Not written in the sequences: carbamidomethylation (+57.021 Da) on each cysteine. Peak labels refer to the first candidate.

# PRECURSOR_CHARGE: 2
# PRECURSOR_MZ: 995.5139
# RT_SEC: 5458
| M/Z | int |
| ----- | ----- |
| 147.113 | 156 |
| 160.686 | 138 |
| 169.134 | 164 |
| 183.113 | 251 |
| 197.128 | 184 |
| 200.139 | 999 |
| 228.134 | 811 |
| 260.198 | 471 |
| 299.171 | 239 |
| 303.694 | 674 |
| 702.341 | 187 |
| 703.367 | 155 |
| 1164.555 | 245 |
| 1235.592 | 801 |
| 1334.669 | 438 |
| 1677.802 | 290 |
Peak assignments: 703.367 [y(6)], 1164.555 [y(10)], 1235.592 [y(11)], 1334.669 [y(12)], 1677.802 [y(15)], 200.139 [b(2)], 183.113 [b(2)-NH3], 228.134 [internal NI]
Shortlist:
1. AKIDDLVANFEASDNIVR, probability 90%
Error: -1.7 ppm
Share of listed intensity explained: 64%
Bond coverage: 6 of 17
Observed mass: 1989.013 Da
Order not fixed by the main ion series: A1-K2, D4-L6, N9-A12, S13-R18

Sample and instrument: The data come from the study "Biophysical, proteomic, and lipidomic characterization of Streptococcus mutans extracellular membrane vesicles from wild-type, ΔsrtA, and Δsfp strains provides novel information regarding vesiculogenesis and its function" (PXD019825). The biological source of the sample is Streptococcus mutans serotype C. Conditions of this sample: material: cytoplasmic membrane; medium: Terleckyj defined medium; genotype: srtA deletion. Peptides were generated by digestion with trypsin. The peptides were measured on Q Exactive HF.